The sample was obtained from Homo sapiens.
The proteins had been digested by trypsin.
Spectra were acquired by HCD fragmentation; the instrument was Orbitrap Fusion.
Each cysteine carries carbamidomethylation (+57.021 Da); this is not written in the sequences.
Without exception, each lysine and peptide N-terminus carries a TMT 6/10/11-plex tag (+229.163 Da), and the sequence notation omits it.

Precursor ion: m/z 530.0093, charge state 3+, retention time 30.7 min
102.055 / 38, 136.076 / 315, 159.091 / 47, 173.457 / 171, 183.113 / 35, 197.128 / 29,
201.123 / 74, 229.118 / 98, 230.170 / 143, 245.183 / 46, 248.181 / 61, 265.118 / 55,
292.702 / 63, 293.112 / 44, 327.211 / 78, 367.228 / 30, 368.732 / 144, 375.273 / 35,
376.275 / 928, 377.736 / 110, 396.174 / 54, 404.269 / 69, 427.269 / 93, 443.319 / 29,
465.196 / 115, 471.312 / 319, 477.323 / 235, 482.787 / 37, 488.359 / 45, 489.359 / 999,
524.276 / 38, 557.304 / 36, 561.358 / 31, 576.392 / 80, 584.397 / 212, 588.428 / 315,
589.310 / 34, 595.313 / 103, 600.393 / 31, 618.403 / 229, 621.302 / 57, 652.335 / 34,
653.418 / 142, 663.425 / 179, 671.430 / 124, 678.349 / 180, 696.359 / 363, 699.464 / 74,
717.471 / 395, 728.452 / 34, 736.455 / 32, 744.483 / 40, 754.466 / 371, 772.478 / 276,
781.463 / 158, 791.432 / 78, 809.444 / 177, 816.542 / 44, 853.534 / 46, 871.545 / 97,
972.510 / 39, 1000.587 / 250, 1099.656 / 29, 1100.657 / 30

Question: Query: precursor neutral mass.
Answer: 1587.006 Da, calculated as (m/z − 1.00728) × 3.

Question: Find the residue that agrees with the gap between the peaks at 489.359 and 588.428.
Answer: Gap 99.069: valine (V), residue mass 99.068.

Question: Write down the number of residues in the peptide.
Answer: A total of 11 residues.

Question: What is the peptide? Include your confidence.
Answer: AGIISTVEVLK
Confidence: 99%

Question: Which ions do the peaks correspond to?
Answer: 376.275 is y1, 489.359 is y2, 245.183 is y2(2+), 588.428 is y3, 717.471 is y4, 816.542 is y5, 471.312 is b3, 584.397 is b4, 671.430 is b5, 772.478 is b6, 871.545 is b7, 1000.587 is b8, 1099.656 is b9, 699.464 is y4-H2O, 653.418 is b5-H2O, 754.466 is b6-H2O, 853.534 is b7-H2O, 443.319 is a3, 744.483 is a6, 183.113 is internal IS-H2O, 201.123 is internal IS, 229.118 is internal VE, 102.055 is E immonium, 230.170 is whole tag, 1100.657 is b9 M+1

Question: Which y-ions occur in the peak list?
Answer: y1, y2, y3, y4 and y5.

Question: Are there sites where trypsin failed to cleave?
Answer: Missed sites: 0.

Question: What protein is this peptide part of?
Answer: Puromycin-sensitive aminopeptidase (NPEPPS, P55786), residues 628 to 638.

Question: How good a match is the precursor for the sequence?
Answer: Theoretical m/z = 530.0077, thus error = +3.0 ppm.